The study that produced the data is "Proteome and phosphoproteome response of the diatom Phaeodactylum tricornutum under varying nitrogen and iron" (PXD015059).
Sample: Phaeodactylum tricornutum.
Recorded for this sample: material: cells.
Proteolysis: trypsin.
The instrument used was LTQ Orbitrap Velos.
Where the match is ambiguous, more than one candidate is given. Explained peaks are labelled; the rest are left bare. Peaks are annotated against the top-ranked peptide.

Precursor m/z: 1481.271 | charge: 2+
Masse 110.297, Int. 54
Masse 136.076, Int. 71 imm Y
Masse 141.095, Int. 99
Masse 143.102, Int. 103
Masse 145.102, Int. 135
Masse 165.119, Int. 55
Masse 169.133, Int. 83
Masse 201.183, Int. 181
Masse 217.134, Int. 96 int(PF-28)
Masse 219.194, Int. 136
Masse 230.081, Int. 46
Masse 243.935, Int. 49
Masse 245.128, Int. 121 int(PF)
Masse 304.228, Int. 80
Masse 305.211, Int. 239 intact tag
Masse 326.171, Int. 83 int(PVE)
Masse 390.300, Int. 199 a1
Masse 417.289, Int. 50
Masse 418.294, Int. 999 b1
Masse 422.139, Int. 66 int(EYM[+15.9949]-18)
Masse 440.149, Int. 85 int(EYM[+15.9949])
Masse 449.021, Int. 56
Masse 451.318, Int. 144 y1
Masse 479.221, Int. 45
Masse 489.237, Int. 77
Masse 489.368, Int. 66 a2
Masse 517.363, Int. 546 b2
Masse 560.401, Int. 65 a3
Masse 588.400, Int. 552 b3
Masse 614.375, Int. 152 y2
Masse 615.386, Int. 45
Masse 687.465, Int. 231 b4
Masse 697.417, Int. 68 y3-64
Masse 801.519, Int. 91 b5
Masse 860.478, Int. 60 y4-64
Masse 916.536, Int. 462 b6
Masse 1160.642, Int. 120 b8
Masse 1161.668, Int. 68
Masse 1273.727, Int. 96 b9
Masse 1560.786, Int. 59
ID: [+304.2054]-IVAVNDPFIPVEYM[+15.9949]EYM[+15.9949]YK[+304.2054]
Probability: 99%
Competing matches: none
Mods: an iTRAQ 8-plex tag on the N-terminus, oxidation on M14, oxidation on M17 and an iTRAQ 8-plex tag on K19
Matched intensity: 76%
Bonds covered: 10 of 18
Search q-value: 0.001
Source protein: Glyceraldehyde-3-phosphate dehydrogenase (GapC4, Q2TSX2)
Location: 29-47
Observed mass: 2960.527 Da